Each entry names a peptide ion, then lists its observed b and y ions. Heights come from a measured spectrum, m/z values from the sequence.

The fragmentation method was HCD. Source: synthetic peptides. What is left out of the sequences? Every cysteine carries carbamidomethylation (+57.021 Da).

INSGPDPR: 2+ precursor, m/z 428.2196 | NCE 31
175.119 16 y1
228.134 12 b2
242.629 3 y4 2+
271.140 2 y5 2+
272.172 100 y2
314.656 1 y6 2+
315.166 3 b3
372.188 2 b4
387.199 1 y3
469.241 1 b5
484.251 4 y4
541.273 6 y5
628.305 19 y6
742.348 10 y7

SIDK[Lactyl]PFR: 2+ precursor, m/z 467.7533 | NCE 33
175.119 13 y1
201.123 12 b2
310.182 1 y4 2+
316.150 7 b3
322.187 3 y2
367.695 1 y5 2+
419.240 45 y3
516.266 1 b4
619.356 52 y4
734.383 100 y5
847.467 1 y6

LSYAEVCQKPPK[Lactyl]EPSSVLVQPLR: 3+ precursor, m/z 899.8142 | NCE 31
175.119 52 y1
201.123 82 b2
257.161 16 y4 2+
288.203 30 y2
385.256 25 y3
435.224 10 b4
456.287 2 y8 2+
513.314 16 y4
540.263 2 b9 2+
548.330 14 y10 2+
564.266 19 b5
612.383 22 y5
663.335 7 b6
712.909 3 y12 2+
725.467 14 y6
761.435 5 y13 2+
809.962 100 y14 2+
824.535 16 y7
874.009 29 y15 2+
911.567 8 y8
938.039 7 y16 2+
951.424 83 b8
998.599 12 y9
1095.652 74 y10
1224.695 17 y11
1424.811 3 y12
1521.864 6 y13
1618.916 37 y14

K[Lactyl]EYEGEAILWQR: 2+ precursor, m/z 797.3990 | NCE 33
175.119 29 y1
303.178 24 y2
330.166 65 b2
458.256 5 y7 2+
489.257 23 y3
493.229 39 b3
602.341 34 y4
622.272 4 b4
715.425 16 y5
786.462 30 y6
915.505 10 y7
972.526 70 y8
1101.569 54 y9
1264.632 100 y10
1393.675 22 y11

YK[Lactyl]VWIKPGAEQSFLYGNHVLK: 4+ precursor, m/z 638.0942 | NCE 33
147.113 24 y1
260.197 16 y2
334.198 5 y6 2+
359.265 7 y3
364.187 98 b2
415.730 15 y7 2+
463.255 63 b3
496.324 9 y4
610.367 7 y5
622.837 9 b10 2+
649.334 25 b4
667.389 62 y6
685.351 7 b17 3+
686.867 8 b11 2+
730.383 10 b12 2+
753.391 4 y13 2+
762.419 19 b5
830.452 100 y7
894.476 9 y16 2+
943.536 44 y8
951.018 6 y17 2+
1090.604 12 y9
1177.636 13 y10
1244.667 5 b10
1459.758 4 b12

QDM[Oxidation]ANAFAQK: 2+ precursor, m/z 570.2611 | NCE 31
147.113 100 y1
244.093 17 b2
275.171 59 y2
346.208 66 y3
391.128 11 b3
448.718 18 y8 2+
462.165 2 b4
493.277 53 y4
506.232 4 y9 2+
564.314 43 y5
576.208 3 b5
647.245 1 b6
678.357 84 y6
749.394 60 y7
794.314 1 b7
896.429 16 y8
993.409 1 b9
1011.456 22 y9

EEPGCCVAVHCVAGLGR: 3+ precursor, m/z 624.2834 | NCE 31
175.119 82 y1
232.140 32 y2
259.092 37 b2
345.224 6 y3
356.145 2 b3
402.246 35 y4
473.283 61 y5
484.758 15 y9 2+
520.277 40 y10 2+
569.811 21 y11 2+
572.352 31 y6
649.826 14 y12 2+
729.842 26 y13 2+
732.382 59 y7
758.352 73 y14 2+
806.879 100 y15 2+
869.441 30 y8
968.509 15 y9
1039.547 25 y10
1138.615 6 y11
1458.676 6 y13

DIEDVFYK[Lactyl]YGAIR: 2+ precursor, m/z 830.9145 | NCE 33
175.119 16 y1
229.118 42 b2
288.203 6 y2
358.161 14 b3
359.240 6 y3
416.262 22 y4
473.188 34 b4
572.256 7 b5
579.325 29 y5
719.325 1 b6
779.441 33 y6
942.504 58 y7
1089.573 100 y8
1188.641 19 y9
1303.668 28 y10
1432.711 15 y11

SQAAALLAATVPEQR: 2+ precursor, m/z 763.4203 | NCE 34
175.119 100 y1
216.098 61 b2
287.135 18 b3
358.172 21 b4
429.209 22 b5
529.273 34 y4
729.389 17 y6
800.426 26 y7
871.463 34 y8
984.547 23 y9

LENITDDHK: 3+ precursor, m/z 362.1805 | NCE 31
142.589 1 y2 2+
147.113 100 y1
200.103 4 y3 2+
243.134 12 b2
257.616 1 y4 2+
284.172 25 y2
308.140 8 y5 2+
357.177 23 b3
364.682 3 y6 2+
399.199 7 y3
421.704 4 y7 2+
469.714 1 b8 2+
470.261 3 b4
486.225 2 y8 2+
514.226 23 y4
571.309 1 b5
615.273 37 y5
728.357 2 y6
801.362 1 b7
842.400 1 y7

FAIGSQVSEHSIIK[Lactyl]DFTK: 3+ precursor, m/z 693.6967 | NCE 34
147.113 40 y1
219.113 100 b2
248.160 35 y2
332.197 4 b3
395.229 34 y3
510.256 27 y4
580.819 10 y9 2+
688.856 19 y11 2+
710.372 34 y5
738.391 18 y12 2+
802.420 15 y13 2+
823.456 27 y6
845.936 13 y14 2+
874.447 62 y15 2+
930.989 31 y16 2+
936.540 16 y7
966.507 12 y17 2+
1023.572 42 y8
1160.631 29 y9
1289.674 9 y10
1376.706 45 y11
1475.774 13 y12

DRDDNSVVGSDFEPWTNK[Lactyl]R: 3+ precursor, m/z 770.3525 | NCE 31
175.119 27 y1
194.085 1 b3 2+
295.666 1 y4 2+
352.136 4 b6 2+
375.235 5 y2
387.162 4 b3
388.706 2 y5 2+
401.670 7 b7 2+
437.233 56 y6 2+
451.204 4 b8 2+
479.715 2 b9 2+
489.278 9 y3
502.189 4 b4
590.326 31 y4
616.232 5 b5
654.279 1 b12 2+
703.264 13 b6
754.362 4 y12 2+
767.326 1 b14 2+
776.405 22 y5
802.333 45 b7
803.897 1 y13 2+
873.458 100 y6
901.401 20 b8
904.434 2 y15 2+
958.422 7 b9
1002.500 13 y7
1019.461 1 y17 2+
1045.454 5 b10
1149.569 7 y8
1160.481 20 b11
1264.596 4 y9
1307.550 2 b12
1351.628 2 y10
1436.592 15 b13
1507.718 2 y12

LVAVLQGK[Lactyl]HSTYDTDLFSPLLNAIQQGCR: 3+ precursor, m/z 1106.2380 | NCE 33
175.119 36 y1
213.160 62 b2
284.197 100 b3
383.265 57 b4
496.349 25 b5
742.891 37 b13 2+
793.415 23 b14 2+
850.928 62 b15 2+
1018.604 22 b9
1206.684 34 b11
1700.849 42 b15

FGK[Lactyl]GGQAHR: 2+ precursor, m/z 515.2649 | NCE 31
175.119 28 y1
205.097 9 b2
260.132 1 b5 2+
284.651 1 y5 2+
312.178 16 y2
313.162 4 y6 2+
383.215 15 y3
405.213 31 b3
413.220 38 y7 2+
441.731 33 y8 2+
462.235 3 b4
511.274 5 y4
519.256 1 b5
568.295 20 y5
625.316 100 y6
647.315 1 b6
718.352 1 b7
825.433 16 y7
855.411 4 b8
882.454 23 y8